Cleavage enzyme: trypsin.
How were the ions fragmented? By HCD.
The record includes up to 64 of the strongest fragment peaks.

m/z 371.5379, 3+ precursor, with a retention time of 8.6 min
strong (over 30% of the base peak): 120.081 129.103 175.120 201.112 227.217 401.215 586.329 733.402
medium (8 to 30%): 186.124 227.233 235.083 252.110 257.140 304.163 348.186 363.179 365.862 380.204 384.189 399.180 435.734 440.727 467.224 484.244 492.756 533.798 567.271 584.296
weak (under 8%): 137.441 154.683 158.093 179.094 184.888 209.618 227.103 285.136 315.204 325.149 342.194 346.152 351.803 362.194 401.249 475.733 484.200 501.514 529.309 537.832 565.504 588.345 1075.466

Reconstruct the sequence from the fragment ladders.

With a charge of 3+, the precursor at m/z 371.5379 amounts to 1111.592 Da as a neutral molecule.

Reading from the C-terminal end, the y series starts at water plus a proton (19.018):
y1 175.120: +156.102 = R
y2 304.163: +129.043 = E
y3 401.215: +97.052 = P
y4 529.309: +128.094 = K
y5 586.329: +57.020 = G
y6 733.402: +147.073 = F
Final y -> MH+: 379.20 = an unread stretch

Series: b; read from: N-terminus; start: a proton (1.007):
b ion 380.204: +379.197 = an unread stretch
b ion 584.296: +204.092 = maybe F + G; order not shown

Sequence with mass gaps: <gap 379.197>FGKPER.

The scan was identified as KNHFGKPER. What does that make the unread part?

KNH weighs 379.197, for the gap of 379.197.
Its calculated mass is 1111.589 Da, and the precursor gives 1111.592.

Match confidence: confident
Labelled peaks:
m/z 120.08: imm(F)
m/z 158.09: y1-NH3
m/z 175.12: y1
m/z 186.12: internal GK
m/z 201.11: y3²⁺
m/z 227.10: internal PE
m/z 252.11: internal NH
m/z 257.14: internal HF-CO
m/z 285.14: internal HF
m/z 304.16: y2
m/z 348.19: b6-NH3²⁺
m/z 362.19: b3-H2O
m/z 363.18: b3-NH3
m/z 365.86: precursor-NH3³⁺
m/z 380.20: b3
m/z 384.19: y3-NH3
m/z 399.18: internal NHF
m/z 401.22: y3
m/z 435.73: y7²⁺
m/z 484.24: y8-NH3²⁺
m/z 492.76: y8²⁺
m/z 529.31: y4
m/z 567.27: b5-NH3
m/z 584.30: b5
m/z 586.33: y5
m/z 733.40: y6